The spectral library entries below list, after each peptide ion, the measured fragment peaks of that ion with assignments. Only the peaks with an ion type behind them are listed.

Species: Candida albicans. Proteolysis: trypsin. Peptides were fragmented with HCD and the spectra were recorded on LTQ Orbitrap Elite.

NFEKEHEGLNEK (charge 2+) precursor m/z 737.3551
102.0560	13.9 = imm. E
110.0723	19.9 = imm. H
120.0816	40.1 = imm. F
129.1032	73.7 = y(1)-18
130.0871	25.3 = y(1)-17
147.1137	30.4 = y(1)
234.1248	100.0 = a(2)
258.1464	38.3 = y(2)-18
262.1196	52.8 = b(2)
276.1573	19.8 = y(2)
373.1760	11.7 = y(3)-17
390.2026	16.9 = y(3)
391.1633	26.2 = b(3)
542.2772	11.3 = y(9)^2
560.3066	28.2 = y(5)
597.7955	13.0 = y(10)-18^2
606.7953	16.3 = y(10)^2
607.2991	18.4 = y(10)^2 M+1
648.2999	20.3 = b(5)
689.3480	24.2 = y(6)
728.8425	36.5 = prec-17^2
785.3566	11.7 = b(6)
826.4161	46.7 = y(7)
937.4411	12.8 = y(8)-18
955.4449	25.4 = y(8)
1083.5350	30.0 = y(9)
1084.5156	18.8 = b(9)
1212.5801	16.0 = y(10)
Reliability: 0.99